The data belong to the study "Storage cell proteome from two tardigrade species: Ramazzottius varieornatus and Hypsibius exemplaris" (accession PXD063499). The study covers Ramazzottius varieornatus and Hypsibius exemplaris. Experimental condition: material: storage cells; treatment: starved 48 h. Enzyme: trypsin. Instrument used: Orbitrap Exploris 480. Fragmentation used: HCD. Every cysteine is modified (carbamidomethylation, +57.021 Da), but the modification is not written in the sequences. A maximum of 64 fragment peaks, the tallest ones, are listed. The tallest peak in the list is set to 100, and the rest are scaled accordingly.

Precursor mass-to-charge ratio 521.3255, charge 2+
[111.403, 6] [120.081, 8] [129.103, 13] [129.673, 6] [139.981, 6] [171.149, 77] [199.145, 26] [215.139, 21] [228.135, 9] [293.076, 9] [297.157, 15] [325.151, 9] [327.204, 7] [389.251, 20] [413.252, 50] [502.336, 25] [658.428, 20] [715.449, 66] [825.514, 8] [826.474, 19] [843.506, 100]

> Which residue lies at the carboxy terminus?
That is arginine (R).

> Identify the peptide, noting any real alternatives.
#1 VVQGGVLTIR, probability 0.99

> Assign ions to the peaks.
| m/z | ion |
|---|---|
| 171.149 | a2 |
| 199.145 | b2 |
| 215.139 | int LT |
| 228.135 | int VQ |
| 327.204 | b3 |
| 389.251 | y3 |
| 413.252 | y8-H2O^2 |
| 502.336 | y4 |
| 658.428 | y6 |
| 715.449 | y7 |
| 826.474 | y8-NH3 |
| 843.506 | y8 |

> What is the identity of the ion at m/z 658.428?
That's y6 at m/z 658.428, in other words the last 6 residues (GVLTIR), charge 1+.

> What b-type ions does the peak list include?
b2 and b3.

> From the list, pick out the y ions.
y3, y4, y6, y7 and y8.

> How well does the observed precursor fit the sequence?
theoretical_mz=521.3244; error=+2.1 ppm.